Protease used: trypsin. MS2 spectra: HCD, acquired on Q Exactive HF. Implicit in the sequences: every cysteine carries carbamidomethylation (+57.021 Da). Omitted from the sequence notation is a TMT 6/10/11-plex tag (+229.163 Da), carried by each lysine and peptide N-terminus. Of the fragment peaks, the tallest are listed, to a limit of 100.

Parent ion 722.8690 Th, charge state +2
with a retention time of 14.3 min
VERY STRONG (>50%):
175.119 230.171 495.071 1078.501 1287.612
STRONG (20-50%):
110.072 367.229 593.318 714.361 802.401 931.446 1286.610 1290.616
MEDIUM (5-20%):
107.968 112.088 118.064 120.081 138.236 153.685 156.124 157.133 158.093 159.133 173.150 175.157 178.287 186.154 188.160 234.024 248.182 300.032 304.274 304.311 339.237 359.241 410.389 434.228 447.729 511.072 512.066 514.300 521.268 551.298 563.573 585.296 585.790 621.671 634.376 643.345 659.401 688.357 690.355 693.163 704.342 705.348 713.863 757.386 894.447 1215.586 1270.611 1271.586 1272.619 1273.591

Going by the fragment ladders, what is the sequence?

The 2+ precursor ion, m/z 722.8690, has neutral mass 1443.723 Da.

Stepping through the y ions from the C-terminus, beginning from water plus a proton (19.018):
y1 175.119: +156.101 = R
y? 551.298: +376.179 = residues left unassigned
y? 688.357: +137.059 = H
y? 802.401: +114.044 = N
y? 931.446: +129.045 = E
y? 1078.501: +147.055 = F
From the last y ion to the intact peptide (MH+): 366.23 = H with the terminal +229.16

b ladder from the N-terminus, baseline proton = 1.007:
b1 367.229: +366.222 = H with the terminal +229.16
b2 514.300: +147.071 = F
b3 643.345: +129.045 = E
b4 757.386: +114.041 = N
b5 894.447: +137.061 = H
b? 1270.611: +376.164 = residues left unassigned
From the last b ion to the whole peptide (MH+, less water): 156.11 = R

What the steps support is HFENH{376.164}R; they leave the rest open.

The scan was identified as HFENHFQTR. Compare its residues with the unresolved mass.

FQT accounts for the 376.164 gap (calc. 376.175).
Calculated mass 1443.721 Da; observed 1443.723 Da.

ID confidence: 99%
Ion assignments:
175.119  y1
551.298  y4
688.357  y5
802.401  y6
931.446  y7
1078.501  y8
367.229  b1
514.300  b2
643.345  b3
757.386  b4
894.447  b5
447.729  b5++
521.268  b6++
585.296  b7++
1270.611  b8
158.093  y1-NH3
339.237  a1
713.863  parent-H2O++
714.361  parent-NH3++
110.072  imm(H)
112.088  imm(R-NH3)
120.081  imm(F)
230.171  intact tag